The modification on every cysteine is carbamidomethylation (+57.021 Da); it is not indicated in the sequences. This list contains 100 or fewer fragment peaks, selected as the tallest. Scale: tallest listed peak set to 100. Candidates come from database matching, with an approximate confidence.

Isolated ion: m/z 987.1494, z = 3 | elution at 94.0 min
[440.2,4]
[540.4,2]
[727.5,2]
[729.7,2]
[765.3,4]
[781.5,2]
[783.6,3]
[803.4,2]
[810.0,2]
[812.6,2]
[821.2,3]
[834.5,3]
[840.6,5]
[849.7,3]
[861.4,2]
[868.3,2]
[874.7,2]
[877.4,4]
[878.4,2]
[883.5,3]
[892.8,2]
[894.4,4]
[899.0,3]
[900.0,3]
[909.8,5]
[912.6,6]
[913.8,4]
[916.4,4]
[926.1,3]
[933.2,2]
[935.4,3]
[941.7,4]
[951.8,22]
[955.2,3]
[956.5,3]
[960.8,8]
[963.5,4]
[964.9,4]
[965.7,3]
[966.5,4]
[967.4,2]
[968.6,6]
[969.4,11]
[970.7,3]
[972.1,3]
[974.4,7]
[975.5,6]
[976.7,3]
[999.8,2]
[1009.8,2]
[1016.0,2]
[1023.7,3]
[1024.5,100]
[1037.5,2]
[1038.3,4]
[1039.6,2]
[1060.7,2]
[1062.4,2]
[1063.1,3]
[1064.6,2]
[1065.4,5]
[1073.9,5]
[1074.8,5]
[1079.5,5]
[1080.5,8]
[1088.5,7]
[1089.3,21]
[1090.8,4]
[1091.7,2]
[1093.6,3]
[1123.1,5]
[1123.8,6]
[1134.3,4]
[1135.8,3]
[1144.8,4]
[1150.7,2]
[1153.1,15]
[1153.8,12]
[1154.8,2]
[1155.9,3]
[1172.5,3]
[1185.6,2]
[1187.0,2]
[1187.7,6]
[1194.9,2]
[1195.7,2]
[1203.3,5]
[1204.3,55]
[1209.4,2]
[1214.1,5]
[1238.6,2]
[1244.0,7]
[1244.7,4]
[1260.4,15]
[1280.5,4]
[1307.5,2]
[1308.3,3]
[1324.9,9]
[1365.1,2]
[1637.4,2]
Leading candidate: YFEITEEPPFVHYLN[+0.9840]TFSSKEPQR
Posterior probability: 50%
Runners-up: YFEITEEPPFVHYLNTFSSKEPQR selected as M+1 (confidence 30%)
Source protein: Coronin-6 (Coro6, Q920M5)
Protein positions: 293-316
Organism: Mus musculus
Observed mass: 2958.426 Da
Fragment assignments for the leading candidate: 440.2 b3+, 765.3 b6-H2O+, 894.4 b7-H2O+, 1024.5 y17++, 1079.5 y9+, 1080.5 y18-H2O++ or y18-NH3++, 1089.3 y18++, 1153.8 y19++, 1204.3 y20++, 1260.4 y21++, 1324.9 y22++ or a11+

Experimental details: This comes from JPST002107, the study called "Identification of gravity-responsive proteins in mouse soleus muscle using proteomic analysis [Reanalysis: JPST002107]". The sample originates from Mus musculus. Protein digestion was performed with trypsin. How were the spectra acquired? On LTQ Orbitrap Elite, using CID. Fragment tolerance: 0.5 m/z.